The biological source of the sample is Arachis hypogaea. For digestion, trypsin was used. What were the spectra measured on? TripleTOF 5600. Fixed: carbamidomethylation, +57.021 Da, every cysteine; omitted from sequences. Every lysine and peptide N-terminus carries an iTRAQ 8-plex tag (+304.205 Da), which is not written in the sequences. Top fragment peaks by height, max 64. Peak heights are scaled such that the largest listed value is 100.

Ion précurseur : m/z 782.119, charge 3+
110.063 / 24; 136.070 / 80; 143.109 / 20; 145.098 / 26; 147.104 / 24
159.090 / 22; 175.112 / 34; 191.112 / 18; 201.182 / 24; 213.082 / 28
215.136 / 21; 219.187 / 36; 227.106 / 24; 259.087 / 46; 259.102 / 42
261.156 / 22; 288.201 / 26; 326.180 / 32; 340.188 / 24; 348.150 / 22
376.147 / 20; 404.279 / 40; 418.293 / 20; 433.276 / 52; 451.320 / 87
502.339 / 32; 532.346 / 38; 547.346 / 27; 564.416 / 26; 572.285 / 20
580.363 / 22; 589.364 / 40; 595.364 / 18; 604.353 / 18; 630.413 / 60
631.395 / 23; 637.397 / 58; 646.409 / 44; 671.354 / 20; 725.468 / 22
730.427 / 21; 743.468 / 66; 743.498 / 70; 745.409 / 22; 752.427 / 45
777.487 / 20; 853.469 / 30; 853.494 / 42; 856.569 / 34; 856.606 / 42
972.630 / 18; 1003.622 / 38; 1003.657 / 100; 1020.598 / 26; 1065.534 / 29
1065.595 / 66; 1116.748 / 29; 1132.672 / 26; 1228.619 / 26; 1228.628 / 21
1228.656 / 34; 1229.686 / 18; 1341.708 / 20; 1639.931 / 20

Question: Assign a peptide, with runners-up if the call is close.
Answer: {"QVGYTPDYLFLLQTILR": 0.99}

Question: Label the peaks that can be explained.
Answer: y2 (288.20); y4 (502.34); y6 (743.47); y7 (856.57); y8 (1003.62); b1 (433.28); b2 (532.35); b3 (589.36); b4 (752.43); b5 (853.47); b7 (1065.53); b8 (1228.62); b9 (1341.71); y6-H2O (725.47); y10-H2O^2 (631.40)